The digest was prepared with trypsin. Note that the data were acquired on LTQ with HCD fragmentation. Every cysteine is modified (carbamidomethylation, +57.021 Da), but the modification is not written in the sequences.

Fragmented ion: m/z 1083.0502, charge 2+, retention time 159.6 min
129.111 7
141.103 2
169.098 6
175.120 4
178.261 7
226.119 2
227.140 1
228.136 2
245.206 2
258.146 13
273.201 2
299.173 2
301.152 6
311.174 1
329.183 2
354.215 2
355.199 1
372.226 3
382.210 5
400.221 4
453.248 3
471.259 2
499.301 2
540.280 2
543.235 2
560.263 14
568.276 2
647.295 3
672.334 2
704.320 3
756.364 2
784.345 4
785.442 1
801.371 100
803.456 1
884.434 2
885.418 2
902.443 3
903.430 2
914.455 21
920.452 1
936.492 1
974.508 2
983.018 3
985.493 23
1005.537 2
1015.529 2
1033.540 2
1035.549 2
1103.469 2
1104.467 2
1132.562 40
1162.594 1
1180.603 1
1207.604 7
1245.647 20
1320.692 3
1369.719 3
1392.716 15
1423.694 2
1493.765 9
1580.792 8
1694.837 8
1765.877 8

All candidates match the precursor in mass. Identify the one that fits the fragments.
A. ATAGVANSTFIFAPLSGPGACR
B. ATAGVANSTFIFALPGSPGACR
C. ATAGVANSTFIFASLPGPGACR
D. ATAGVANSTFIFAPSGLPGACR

Choice B, ATAGVANSTFIFALPGSPGACR. b and y ions that find a matching peak: 19 for A, 21 for B, 18 for C and 18 for D.

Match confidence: 99%
Ion assignments:
m/z 175.120: y1
m/z 226.119: b3-H2O
m/z 228.136: internal-AGV
m/z 299.173: internal-AGVA
m/z 301.152: b4
m/z 329.183: internal-TAGV
m/z 355.199: internal-LPGS
m/z 372.226: a5
m/z 382.210: b5-H2O
m/z 400.221: b5
m/z 453.248: b6-H2O
m/z 471.259: b6
m/z 543.235: y5-NH3
m/z 560.263: y5
m/z 568.276: b7-NH3
m/z 647.295: y6
m/z 672.334: b8
m/z 704.320: y7
m/z 784.345: y8-NH3
m/z 801.371: y8
m/z 902.443: b10-H2O
m/z 903.430: b10-NH3
m/z 914.455: y9
m/z 920.452: b10
m/z 985.493: y10
m/z 1005.537: a11
m/z 1015.529: b11-H2O
m/z 1033.540: b11
m/z 1132.562: y11
m/z 1162.594: b12-H2O
m/z 1180.603: b12
m/z 1245.647: y12
m/z 1392.716: y13
m/z 1493.765: y14
m/z 1580.792: y15
m/z 1694.837: y16
m/z 1765.877: y17